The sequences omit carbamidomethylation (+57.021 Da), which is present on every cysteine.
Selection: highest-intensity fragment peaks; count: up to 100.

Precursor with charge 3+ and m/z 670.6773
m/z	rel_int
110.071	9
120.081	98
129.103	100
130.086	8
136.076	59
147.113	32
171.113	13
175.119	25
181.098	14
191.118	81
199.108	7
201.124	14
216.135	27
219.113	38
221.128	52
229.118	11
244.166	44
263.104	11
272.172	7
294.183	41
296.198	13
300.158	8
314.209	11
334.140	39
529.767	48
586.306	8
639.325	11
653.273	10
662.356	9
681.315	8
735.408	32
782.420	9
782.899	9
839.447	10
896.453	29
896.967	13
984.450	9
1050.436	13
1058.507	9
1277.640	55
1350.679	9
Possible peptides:
1. AFDLASKPEGTGTPTKDFK | 0.90
Calculated mass: 2009.0106 Da
Mass error: -0.2 ppm
Matched intensity: 64%
Protein's organism: Solanum lycopersicum
Ions assigned:
imm. F: 120.081
y1-H2O: 129.103
y1-NH3: 130.086
y1: 147.113
internal-TP-CO: 171.113
internal-TP-H2O: 181.098
a2: 191.118
internal-TP: 199.108
internal-DL-CO: 201.124
internal-SK: 216.135
b2: 219.113
internal-DL: 229.118
internal-FD: 263.104
y2: 294.183
internal-DLA: 300.158
b3: 334.140
y12(2+): 639.325
y6: 735.408
y17(2+): 896.453
y12: 1277.640

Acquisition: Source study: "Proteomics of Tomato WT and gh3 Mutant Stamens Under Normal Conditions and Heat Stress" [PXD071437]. Taxon: Solanum lycopersicum. Experimental condition: strain: Micro-Tom; material: stamens from 10 mm floral buds. The peptides come from proteins digested with trypsin. Instrument used: Q Exactive.